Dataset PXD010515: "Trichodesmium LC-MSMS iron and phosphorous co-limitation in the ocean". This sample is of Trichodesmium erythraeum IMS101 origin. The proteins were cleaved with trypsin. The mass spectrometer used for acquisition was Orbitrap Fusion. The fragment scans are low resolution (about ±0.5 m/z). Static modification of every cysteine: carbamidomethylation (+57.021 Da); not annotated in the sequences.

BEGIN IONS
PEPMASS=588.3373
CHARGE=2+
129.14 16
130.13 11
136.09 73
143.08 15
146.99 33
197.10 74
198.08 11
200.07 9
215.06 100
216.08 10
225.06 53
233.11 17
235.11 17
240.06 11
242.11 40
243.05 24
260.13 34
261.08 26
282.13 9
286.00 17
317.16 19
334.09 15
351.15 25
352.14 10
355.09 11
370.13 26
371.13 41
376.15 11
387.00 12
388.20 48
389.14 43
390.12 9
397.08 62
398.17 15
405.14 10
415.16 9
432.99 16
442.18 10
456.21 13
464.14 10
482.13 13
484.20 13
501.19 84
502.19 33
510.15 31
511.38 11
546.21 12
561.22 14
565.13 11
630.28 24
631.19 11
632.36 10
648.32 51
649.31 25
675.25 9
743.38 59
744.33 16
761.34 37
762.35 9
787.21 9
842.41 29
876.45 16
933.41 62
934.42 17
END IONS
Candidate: ELGDLFIQLK (confidence 0.99)
Elemental formula: C55H90N12O16
Calculated monoisotopic mass: 1174.6598 Da
Share of listed intensity explained: 51%
Backbone bonds with an ion: 8 of 9
From protein: TPR repeat (Tery_4723, Q10VN9)
Neutral mass: 1174.660 Da
Order not shown by the fragments: E1-L2
Annotated peaks:
| m/z | ion |
|---|---|
| 215.06 | a2 |
| 501.19 | y4 |
| 397.08 | b4-18 |
| 933.41 | y8 |
| 225.06 | b2-18 |
| 648.32 | y5 |
| 388.20 | y3 |
| 242.11 | y2-18 |
| 761.34 | y6 |
| 260.13 | y2 |
| 146.99 | y1 |
| 502.19 | y4 iso1 |
| 510.15 | b5-18 |
| 370.13 | y3-18 |
| 649.31 | y5 iso1 |
| 934.42 | y8 iso1 |
| 876.45 | y7 |
| 398.17 | b4-18 iso1 |
| 484.20 | y4-17 |
| 387.00 | a4 |
| 675.25 | b6 |
| 282.13 | b3-18 |
| 762.35 | y6 iso1 |
| 415.16 | b4 |